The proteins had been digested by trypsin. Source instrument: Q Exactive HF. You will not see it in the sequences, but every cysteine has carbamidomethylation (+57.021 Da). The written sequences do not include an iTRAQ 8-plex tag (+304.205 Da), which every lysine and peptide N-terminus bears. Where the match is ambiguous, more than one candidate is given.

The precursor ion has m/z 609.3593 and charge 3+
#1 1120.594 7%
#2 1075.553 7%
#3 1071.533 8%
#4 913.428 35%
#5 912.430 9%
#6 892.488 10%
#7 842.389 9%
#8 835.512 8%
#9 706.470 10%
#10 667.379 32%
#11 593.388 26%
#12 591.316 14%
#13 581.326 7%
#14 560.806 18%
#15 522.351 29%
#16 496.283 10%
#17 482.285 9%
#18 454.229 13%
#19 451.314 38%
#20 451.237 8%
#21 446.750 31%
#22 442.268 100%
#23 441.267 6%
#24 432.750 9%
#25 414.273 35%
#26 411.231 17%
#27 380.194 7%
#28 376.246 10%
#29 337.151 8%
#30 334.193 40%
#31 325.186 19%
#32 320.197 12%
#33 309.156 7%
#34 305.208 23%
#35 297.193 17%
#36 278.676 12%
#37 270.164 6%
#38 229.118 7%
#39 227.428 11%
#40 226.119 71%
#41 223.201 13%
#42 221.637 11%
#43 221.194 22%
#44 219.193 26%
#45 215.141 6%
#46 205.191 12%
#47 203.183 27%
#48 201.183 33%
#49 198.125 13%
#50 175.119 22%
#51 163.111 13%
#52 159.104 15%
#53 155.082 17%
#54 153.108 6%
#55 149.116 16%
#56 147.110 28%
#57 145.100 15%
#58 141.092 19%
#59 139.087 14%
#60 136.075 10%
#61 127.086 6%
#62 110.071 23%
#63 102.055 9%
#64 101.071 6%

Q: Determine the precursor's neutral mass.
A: 1825.056 Da, i.e. (m/z − 1.00728) × 3.

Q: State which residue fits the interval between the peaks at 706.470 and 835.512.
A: A residue mass of 129.043, that of glutamate (E), matches the observed gap of 129.042.

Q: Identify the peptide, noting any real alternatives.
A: HPQPGAVELAAK - 99%

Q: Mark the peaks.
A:
442.268: b_1
226.119: PQ internal
334.193: b_3^2
451.314: y_1
414.273: a_1
667.379: b_3
446.750: b_6^2
522.351: y_2
593.388: y_3
305.208: tag ion
110.071: immonium H
325.186: b_3-H2O^2
560.806: b_8^2
155.082: PG internal
411.231: b_5^2
454.229: PGAVE internal
221.637: b_1^2
496.283: b_7^2
892.488: b_6
706.470: y_4
102.055: immonium E
835.512: y_5
229.118: VE internal
1120.594: b_8
127.086: PG-CO internal
270.164: b_2^2
101.071: immonium Q

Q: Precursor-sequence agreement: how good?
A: The calculated value is m/z 609.3630, and the resulting error is -6.1 ppm.

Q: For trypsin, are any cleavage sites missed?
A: It has none.

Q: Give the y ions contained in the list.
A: y1, y2, y3, y4 and y5.